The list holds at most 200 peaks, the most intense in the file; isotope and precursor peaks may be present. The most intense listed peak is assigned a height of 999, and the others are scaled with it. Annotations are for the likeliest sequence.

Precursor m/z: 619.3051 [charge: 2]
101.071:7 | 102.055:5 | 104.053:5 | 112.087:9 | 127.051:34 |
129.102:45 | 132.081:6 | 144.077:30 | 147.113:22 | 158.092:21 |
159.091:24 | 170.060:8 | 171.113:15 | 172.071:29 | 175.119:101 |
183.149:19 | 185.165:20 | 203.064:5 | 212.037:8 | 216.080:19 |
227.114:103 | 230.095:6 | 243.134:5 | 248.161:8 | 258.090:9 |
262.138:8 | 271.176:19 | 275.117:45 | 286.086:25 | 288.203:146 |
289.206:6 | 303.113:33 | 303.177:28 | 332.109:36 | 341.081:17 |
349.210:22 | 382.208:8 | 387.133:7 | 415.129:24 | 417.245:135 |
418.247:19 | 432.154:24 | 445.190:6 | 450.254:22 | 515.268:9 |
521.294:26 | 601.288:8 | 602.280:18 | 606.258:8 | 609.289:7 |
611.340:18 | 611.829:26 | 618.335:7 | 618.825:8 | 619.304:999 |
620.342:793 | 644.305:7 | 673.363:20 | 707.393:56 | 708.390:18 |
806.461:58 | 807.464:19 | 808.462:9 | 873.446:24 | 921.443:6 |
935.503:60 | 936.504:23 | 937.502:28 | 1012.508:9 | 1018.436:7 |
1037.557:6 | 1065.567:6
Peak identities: 147.11 (y1); 248.16 (y2); 349.21 (y3); 450.25 (y4); 521.29 (y5); 707.39 (y7); 806.46 (y8); 935.50 (y9); 172.07 (b1); 303.11 (b2); 432.15 (b3); 129.10 (y1-H2O); 286.09 (b2-NH3); 415.13 (b3-NH3); 144.08 (a1); 275.12 (a2); 619.30 (precursor(2+)); 102.06 (immonium E); 104.05 (immonium M); 708.39 (y7+i); 807.46 (y8+i); 808.46 (y8+2i); 936.50 (y9+i)
Sequence: [Carbamidomethyl]-NMEVSVATTTK
Est. probability: 50%
Competing matches: NM[Carbamidomethyl]EVSVATTTK (20%)
Same sequence; the site is what is uncertain.

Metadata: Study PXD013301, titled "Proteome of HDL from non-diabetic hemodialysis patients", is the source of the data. The sample originates from Homo sapiens. The study characterises the protein composition of HDL particles isolated from plasma of non-diabetic hemodialysis patients and compares it with HDL from healthy potential kidney donors. Label-free quantification identifies HDL proteins that are more or less abundant in hemodialysis patients. Enzymatic digestion was performed using trypsin. Note that the instrument was Q Exactive.